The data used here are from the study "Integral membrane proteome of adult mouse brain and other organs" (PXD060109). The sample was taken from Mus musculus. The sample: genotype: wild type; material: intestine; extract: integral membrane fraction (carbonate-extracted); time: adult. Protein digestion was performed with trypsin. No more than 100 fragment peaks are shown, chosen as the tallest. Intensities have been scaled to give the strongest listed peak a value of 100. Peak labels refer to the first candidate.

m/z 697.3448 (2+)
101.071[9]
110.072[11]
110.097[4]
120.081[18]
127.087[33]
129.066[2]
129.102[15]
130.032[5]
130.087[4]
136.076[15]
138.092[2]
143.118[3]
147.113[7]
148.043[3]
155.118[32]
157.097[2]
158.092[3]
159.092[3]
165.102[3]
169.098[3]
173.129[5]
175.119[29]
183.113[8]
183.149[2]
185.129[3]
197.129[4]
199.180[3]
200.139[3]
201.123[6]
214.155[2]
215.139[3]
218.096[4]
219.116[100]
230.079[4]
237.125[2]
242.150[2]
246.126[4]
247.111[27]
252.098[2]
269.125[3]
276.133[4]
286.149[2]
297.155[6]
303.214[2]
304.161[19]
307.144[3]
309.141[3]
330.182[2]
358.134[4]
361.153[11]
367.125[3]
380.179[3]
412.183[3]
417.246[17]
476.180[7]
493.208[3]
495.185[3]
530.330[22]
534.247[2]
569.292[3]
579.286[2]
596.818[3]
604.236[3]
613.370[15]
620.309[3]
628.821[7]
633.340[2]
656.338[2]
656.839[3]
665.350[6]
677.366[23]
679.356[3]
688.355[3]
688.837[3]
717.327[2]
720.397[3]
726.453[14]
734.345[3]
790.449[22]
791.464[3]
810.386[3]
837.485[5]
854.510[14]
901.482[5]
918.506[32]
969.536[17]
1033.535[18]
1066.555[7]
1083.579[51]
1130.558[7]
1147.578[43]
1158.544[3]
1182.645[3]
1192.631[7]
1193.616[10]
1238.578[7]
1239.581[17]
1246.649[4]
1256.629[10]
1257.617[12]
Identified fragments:
y1	175.119
y2	304.161
y3	417.246
y4	530.330
y5	677.366
y6	790.449
y7	918.506
y8	1033.535
y9	1147.578
y10	1246.649
b2	247.111
b3	361.153
b4	476.180
b5	604.236
b6	717.327
y1-NH3	158.092
y2-H2O	286.149
y5-CH4SO	613.370
y5-H2O++	330.182
y6-CH4SO	726.453
y7-CH4SO	854.510
y7-NH3	901.482
y8-CH4SO	969.536
y9-CH4SO	1083.579
y9-NH3	1130.558
y10-CH4SO	1182.645
b2-CH4SO	183.113
b3-CH4SO	297.155
b4-CH4SO	412.183
a2	219.116
p-CH4SO++	665.350
p-NH3++	688.837
int QL-CO	214.155
int ND	230.079
int QL	242.150
int NDQ	358.134
imm. Q	101.071
Proposed sequence: M[Oxidation]VNDQLM[Oxidation]LLER, near certain
Mods: oxidation on M1 and oxidation on M7
Chemical formula: C57H100N16O20S2
Calculated monoisotopic mass: 1392.6741 Da
Precursor error: +0.7 ppm
Matched intensity: 61%
Cleavages seen: 10 of 10
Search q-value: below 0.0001
Precursor neutral mass: 1392.675 Da
Order taken from the database: none